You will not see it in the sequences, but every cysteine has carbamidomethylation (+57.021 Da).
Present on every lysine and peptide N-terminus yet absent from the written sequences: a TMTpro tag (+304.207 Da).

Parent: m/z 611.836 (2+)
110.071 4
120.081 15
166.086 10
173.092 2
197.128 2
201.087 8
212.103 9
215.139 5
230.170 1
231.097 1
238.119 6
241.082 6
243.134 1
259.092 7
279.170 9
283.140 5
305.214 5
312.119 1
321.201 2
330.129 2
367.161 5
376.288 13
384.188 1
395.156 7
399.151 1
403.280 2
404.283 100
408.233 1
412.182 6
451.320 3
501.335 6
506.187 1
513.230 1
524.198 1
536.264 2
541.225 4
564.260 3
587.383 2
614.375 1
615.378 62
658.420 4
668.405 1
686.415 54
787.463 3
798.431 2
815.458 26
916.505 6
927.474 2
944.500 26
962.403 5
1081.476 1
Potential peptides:
  VPNAEELF, almost certain, 99%
Molecular formula: C50[13C]7H88N10[15N]2O17 | Calculated mass: 1221.6566 Da | Bond coverage: 7 of 7 | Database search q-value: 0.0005 | Residues whose order the peaks leave open: none
Ions assigned: 120.081 -> imm. F, 166.086 -> y1, 173.092 -> int AE-CO, 201.087 -> int AE, 212.103 -> int PN, 215.139 -> int EL-CO, 231.097 -> int EE-CO, 241.082 -> int EE-H2O, 243.134 -> int EL, 259.092 -> int EE, 279.170 -> y2, 283.140 -> int PNA, 305.214 -> whole tag, 312.119 -> int AEE-H2O, 330.129 -> int AEE, 376.288 -> a1, 404.283 -> b1, 412.182 -> int PNAE, 501.335 -> b2, 541.225 -> int PNAEE, 587.383 -> a3, 615.378 -> b3, 658.420 -> a4, 668.405 -> b4-H2O, 686.415 -> b4, 787.463 -> a5, 798.431 -> b5-NH3, 815.458 -> b5, 916.505 -> a6, 927.474 -> b6-NH3, 944.500 -> b6

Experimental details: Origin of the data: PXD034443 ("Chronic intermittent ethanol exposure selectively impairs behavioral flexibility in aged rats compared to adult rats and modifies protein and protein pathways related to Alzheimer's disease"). Sample source (organism): Rattus norvegicus. Sample details: material: hippocampus; time: young adult (8 weeks old at start); tmt mix: ethanol gavage and water gavage rats; fraction: 19. Proteins were cut into peptides with trypsin. Acquisition was done on Q Exactive HF.